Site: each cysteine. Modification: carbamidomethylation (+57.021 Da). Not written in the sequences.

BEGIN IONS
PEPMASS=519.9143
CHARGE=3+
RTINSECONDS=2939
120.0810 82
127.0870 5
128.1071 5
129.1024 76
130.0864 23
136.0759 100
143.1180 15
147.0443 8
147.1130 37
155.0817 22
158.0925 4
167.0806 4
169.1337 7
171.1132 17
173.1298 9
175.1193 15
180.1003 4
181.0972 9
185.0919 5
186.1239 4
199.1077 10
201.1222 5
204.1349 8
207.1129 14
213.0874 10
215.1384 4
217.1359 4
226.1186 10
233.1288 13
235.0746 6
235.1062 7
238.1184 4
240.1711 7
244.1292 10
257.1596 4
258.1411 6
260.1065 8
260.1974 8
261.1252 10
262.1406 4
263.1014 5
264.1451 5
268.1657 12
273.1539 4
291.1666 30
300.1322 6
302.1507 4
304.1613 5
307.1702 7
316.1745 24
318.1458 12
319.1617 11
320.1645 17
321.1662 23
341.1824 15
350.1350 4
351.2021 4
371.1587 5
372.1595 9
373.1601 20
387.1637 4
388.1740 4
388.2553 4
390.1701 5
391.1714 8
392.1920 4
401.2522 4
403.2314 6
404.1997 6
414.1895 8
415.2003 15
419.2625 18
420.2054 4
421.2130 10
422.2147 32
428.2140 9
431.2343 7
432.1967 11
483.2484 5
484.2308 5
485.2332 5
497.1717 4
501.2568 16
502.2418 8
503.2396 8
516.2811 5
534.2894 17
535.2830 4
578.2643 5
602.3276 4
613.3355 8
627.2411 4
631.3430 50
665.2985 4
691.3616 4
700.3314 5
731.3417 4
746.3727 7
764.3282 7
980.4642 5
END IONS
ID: YPGIM(ox)SFDPDKSGK
Posterior probability: 99%
Modified residues: oxidation on M5 | Elemental formula: C69H104N16O23S | Theoretical neutral mass: 1556.7181 Da | Intensity explained: 64% | Bond coverage: 12 of 13 | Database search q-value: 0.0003 | Precursor neutral mass: 1556.721 Da | Residues the ladder does not order: Y1-P2
Ion assignments: imm(F) at 120.0810, internal PG-28 at 127.0870, y1-18 at 129.1024, y1-17 at 130.0864, imm(Y) at 136.0759, internal GI-28 at 143.1180, y1 at 147.1130, internal PG at 155.0817, internal GI at 171.1132, internal DP-28 at 185.0919, y2-18 at 186.1239, y2 at 204.1349, internal SF-28 at 207.1129, internal DP at 213.0874, a2 at 233.1288, internal M(ox)S at 235.0746, internal SF at 235.1062, internal DK at 244.1292, b2 at 261.1252, internal FD at 263.1014, internal PGI at 268.1657, y3-18 at 273.1539, y3 at 291.1666, b3-18 at 300.1322, y6-18^2 at 307.1702, y6^2 at 316.1745, b3 at 318.1458, internal PDK at 341.1824, internal SFD at 350.1350, y4-18 at 401.2522, internal PGIM(ox) at 415.2003, y4 at 419.2625, internal PDKS at 428.2140, b4 at 431.2343, internal PDKSG at 485.2332, internal M(ox)SFD at 497.1717, y5-18 at 516.2811, y5 at 534.2894, b5 at 578.2643, y6-18 at 613.3355, y6 at 631.3430, b6 at 665.2985, y7 at 746.3727, y9 at 980.4642

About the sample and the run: The digesting enzyme was trypsin. Fragmentation: HCD; instrument: Q Exactive.